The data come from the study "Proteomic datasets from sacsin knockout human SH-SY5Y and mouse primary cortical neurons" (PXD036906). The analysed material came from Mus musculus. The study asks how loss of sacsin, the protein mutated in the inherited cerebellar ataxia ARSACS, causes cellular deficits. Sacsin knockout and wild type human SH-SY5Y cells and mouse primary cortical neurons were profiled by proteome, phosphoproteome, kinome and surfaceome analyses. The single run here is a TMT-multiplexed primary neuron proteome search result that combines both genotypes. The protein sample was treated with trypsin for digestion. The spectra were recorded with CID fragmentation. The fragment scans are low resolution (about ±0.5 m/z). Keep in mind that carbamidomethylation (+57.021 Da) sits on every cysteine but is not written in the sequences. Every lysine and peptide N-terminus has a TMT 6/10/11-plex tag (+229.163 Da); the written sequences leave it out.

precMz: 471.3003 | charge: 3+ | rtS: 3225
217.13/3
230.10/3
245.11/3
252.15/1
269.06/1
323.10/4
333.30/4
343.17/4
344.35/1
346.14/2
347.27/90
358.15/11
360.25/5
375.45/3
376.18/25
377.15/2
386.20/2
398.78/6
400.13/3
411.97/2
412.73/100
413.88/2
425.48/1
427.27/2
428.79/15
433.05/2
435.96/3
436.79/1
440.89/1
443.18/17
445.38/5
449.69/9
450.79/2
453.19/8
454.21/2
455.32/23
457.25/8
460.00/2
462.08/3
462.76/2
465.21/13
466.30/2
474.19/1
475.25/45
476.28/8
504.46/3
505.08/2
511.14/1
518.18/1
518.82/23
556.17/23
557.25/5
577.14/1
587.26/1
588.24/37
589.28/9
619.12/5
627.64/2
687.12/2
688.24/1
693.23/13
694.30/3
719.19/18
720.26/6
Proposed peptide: NIVHMLVK
Chance of being right: 99%
Other possibilities: nothing close
Mods: only the fixed ones
Monoisotopic mass: 1410.8787 Da
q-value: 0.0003
Taxon: Mus musculus
Residues whose order the peaks leave open: N1-V3
Explained peaks:
b4++ 347.27
y1-H2O 358.15
y4++ 360.25
y1 376.18
y1 isotope 377.15
b5++ 412.73
y5++ 428.79
b2 or y2-H2O 457.25
parent-H2O+++ 465.21
y2 475.25
y2 isotope 476.28
b7++ 518.82
b3 556.17
b3 isotope 557.25
y3 588.24
y3 isotope 589.28
b4 693.23
b4 isotope 694.30
y4 719.19
y4 isotope 720.26